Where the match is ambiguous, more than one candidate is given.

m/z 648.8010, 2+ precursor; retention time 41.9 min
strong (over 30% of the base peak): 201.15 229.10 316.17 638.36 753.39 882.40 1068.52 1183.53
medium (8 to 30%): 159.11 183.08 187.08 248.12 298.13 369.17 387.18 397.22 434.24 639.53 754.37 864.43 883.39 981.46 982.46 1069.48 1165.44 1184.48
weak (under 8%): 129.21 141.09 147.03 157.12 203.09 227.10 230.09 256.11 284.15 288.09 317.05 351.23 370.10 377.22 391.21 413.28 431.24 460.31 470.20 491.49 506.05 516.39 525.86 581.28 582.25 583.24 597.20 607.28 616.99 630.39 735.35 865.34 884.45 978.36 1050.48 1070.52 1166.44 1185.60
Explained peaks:
y1 +K: 147.03
y2 +T: 248.12
y3 +E: 377.22
y4 +G: 434.24
y5 +F: 581.28
y6 +G: 638.36
y7 +D: 753.39
y8 +E: 882.40
y9 +V: 981.46
y10 +S: 1068.52
y11 +D: 1183.53
b2 +LD: 229.10
b3 +S: 316.17
y1-H2O: 129.21
y7-H2O: 735.35
y8-H2O: 864.43
y10-H2O: 1050.48
y11-H2O: 1165.44
b3-H2O: 298.13
b4-H2O: 397.22
a2: 201.15
a3: 288.09
a4: 387.18
a5: 516.39
y5+i: 582.25
y6+i: 639.53
y7+i: 754.37
y8+i: 883.39
y9+i: 982.46
y10+i: 1069.48
y11+i: 1184.48
Putative peptide: LDSVEDGFGETK
Est. probability: 0.99
Molecular formula: C55H85N13O23 | Matched intensity: 77% | Bonds covered: 11 of 11 | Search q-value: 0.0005 | Precursor neutral mass: 1295.587 Da | Specificity: one end was not made by the enzyme | Order taken from the database: none

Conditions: The digestion used trypsin. Instrument: Orbitrap Fusion, HCD. Fragment m/z values are accurate only to about 0.5.